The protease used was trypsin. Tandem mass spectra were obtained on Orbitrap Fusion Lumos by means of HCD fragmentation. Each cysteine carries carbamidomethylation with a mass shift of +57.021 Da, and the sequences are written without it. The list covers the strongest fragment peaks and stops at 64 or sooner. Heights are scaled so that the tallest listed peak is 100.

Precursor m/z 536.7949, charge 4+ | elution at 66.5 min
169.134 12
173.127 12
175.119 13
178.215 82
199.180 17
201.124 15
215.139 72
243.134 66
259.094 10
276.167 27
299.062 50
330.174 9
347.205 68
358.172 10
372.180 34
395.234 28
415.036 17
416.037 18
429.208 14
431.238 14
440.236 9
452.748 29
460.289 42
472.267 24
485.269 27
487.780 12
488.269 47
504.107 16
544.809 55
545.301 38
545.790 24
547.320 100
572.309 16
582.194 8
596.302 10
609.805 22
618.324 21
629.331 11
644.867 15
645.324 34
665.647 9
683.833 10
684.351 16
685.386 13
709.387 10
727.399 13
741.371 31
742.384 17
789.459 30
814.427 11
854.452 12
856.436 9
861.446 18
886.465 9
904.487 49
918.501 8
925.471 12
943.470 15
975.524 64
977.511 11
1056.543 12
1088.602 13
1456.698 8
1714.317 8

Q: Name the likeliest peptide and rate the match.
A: LEELK(gg)ESILADK(gg)SLATR
Estimated confidence: fairly confident

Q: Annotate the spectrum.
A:
175.12	y1 +R
276.17	y2 +T
347.21	y3 +A
460.29	y4 +L
547.32	y5 +S
789.46	y6 +K(gg)
395.23	y6++
904.49	y7 +D
452.75	y7++
975.52	y8 +A
488.27	y8++
1088.60	y9 +L
544.81	y9++
644.87	y11++ +SI
709.39	y12++ +E
243.13	b2 +LE
372.18	b3 +E
485.27	b4 +L
727.40	b5 +K(gg)
856.44	b6 +E
943.47	b7 +S
330.17	y3-NH3
886.47	y7-H2O
925.47	b7-H2O
215.14	a2
173.13	int. SI-CO
201.12	int. SI
259.09	int. EE
358.17	int. DK(gg)
429.21	int. ADK(gg)

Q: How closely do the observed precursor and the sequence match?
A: Calculation gives m/z 536.7944, hence an error of +0.9 ppm.

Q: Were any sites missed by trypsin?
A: No, none.

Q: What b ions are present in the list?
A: b2, b3, b4, b5, b6 and b7.